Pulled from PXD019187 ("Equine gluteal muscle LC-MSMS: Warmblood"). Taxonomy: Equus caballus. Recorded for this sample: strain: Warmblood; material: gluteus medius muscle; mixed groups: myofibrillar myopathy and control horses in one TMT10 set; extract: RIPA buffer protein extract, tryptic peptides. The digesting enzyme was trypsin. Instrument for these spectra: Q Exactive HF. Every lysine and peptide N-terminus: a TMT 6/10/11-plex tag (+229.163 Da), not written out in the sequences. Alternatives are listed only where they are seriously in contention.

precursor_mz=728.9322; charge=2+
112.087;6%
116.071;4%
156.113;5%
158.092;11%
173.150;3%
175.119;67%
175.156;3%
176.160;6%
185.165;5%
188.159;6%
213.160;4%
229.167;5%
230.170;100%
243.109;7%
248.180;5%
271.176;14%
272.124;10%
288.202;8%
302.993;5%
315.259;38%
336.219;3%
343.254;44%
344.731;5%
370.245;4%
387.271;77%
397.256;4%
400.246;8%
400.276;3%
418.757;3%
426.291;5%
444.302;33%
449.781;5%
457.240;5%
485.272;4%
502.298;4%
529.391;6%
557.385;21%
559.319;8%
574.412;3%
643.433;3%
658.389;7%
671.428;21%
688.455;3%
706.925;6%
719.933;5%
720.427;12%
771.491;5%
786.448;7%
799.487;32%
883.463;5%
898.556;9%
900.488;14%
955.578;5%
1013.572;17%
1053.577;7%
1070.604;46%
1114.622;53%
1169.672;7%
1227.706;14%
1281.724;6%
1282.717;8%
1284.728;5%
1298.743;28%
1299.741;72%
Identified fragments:
175.119 y1 +R
288.202 y2 +L
387.271 y3 +V
502.298 y4 +D
559.319 y5 +G
658.389 y6 +V
786.448 y7 +Q
900.488 y8 +N
1013.572 y9 +L
1114.622 y10 +T
343.254 b1 +I
444.302 b2 +T
557.385 b3 +L
671.428 b4 +N
799.487 b5 +Q
898.556 b6 +V
955.578 b7 +G
1070.604 b8 +D
1169.672 b9 +V
158.092 y1-NH3
271.176 y2-NH3
370.245 y3-NH3
485.272 y4-NH3
883.463 y8-NH3
426.291 b2-H2O
1053.577 b8-NH3
315.259 a1
529.391 a3
643.433 a4
771.491 a5
719.933 precursor-H2O²⁺
720.427 precursor-NH3²⁺
185.165 int. VL-CO
213.160 int. VL
243.109 int. NQ
272.124 int. VGD
457.240 int. TLNQ
112.087 imm(R-NH3)
230.170 tag ion
Putative peptide: ITLNQVGDVLR - very high
Formula: C61[13C]4H114N17[15N]O19
Calculated monoisotopic mass: 1455.8612 Da
Share of listed intensity explained: 77%
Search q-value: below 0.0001
Protein: Myosin light chain 1/3, skeletal muscle isoform (MYL1, F7AX54)
Protein's organism: Equus caballus
Order not shown by the fragments: none